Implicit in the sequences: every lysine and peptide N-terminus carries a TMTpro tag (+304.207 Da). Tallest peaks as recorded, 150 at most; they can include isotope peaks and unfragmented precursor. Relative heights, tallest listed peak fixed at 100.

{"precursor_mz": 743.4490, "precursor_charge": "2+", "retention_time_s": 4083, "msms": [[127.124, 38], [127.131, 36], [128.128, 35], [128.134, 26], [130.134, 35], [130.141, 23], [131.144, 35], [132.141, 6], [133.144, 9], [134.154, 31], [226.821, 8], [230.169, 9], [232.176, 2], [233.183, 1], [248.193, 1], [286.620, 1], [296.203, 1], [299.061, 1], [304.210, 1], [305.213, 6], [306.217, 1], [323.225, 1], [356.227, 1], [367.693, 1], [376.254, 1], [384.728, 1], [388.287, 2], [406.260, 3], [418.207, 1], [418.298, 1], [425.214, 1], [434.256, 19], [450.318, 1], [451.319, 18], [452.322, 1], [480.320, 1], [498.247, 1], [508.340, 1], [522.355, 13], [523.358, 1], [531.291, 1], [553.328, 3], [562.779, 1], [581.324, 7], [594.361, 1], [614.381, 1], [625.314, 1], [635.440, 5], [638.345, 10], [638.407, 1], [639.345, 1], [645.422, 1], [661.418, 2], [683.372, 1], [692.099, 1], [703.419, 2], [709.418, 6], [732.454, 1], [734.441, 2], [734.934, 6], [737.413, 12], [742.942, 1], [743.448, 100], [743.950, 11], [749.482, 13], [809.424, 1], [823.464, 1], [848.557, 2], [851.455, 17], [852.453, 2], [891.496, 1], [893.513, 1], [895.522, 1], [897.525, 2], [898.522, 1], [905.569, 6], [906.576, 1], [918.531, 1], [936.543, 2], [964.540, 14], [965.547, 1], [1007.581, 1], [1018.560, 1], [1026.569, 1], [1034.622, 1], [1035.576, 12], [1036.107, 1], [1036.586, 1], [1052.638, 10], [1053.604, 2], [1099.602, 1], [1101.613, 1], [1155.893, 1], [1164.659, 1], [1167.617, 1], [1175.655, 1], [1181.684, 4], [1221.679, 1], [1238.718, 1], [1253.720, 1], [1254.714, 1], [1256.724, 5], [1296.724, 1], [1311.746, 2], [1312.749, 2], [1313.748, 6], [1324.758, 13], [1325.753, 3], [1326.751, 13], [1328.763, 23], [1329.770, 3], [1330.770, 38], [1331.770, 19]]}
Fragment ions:
- p²⁺, 743.448
- reporter, 127.124
- reporter, 127.131
- reporter, 131.144
- reporter, 130.134
- reporter, 128.128
- reporter, 134.154
- reporter, 128.134
- reporter, 130.141
- b1, 434.256
- y1, 451.319
- b5, 851.455
- b6, 964.540
- y4, 749.482
- y2, 522.355
- b4, 737.413
- b7, 1035.576
- p²⁺ 13C, 743.950
- b3, 638.345
- y7, 1052.638
- reporter, 133.144
- b2, 581.324
- y6, 905.569
- a4, 709.418
- intact tag, 305.213
- p-NH3²⁺, 734.934
- reporter, 132.141
- y3, 635.440
- a1, 406.260
- a2, 553.328
- a6, 936.543
- p-H2O²⁺, 734.441
- y5, 848.557
- b5 13C, 852.453
- a5, 823.464
- y4-NH3, 732.454
- b7 13C, 1036.586
- y1 13C, 452.322
- b6 13C, 965.547
- y2 13C, 523.358
- internal FGVN, 418.207
- y6 13C, 906.576
- a7, 1007.581
- b3 13C, 639.345
- intact tag 13C, 306.217
Peptide matches:
* EFGVNLAK - confident, 99%
Formula: C56[13C]14H114N12[15N]4O18 | Calculated mass: 1484.8848 Da | Mass error: -0.9 ppm | Backbone bonds with an ion: 7 of 7 | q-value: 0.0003 | Order taken from the database: none

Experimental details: Enzymatic digestion was performed using trypsin. Acquired on Orbitrap Fusion Lumos.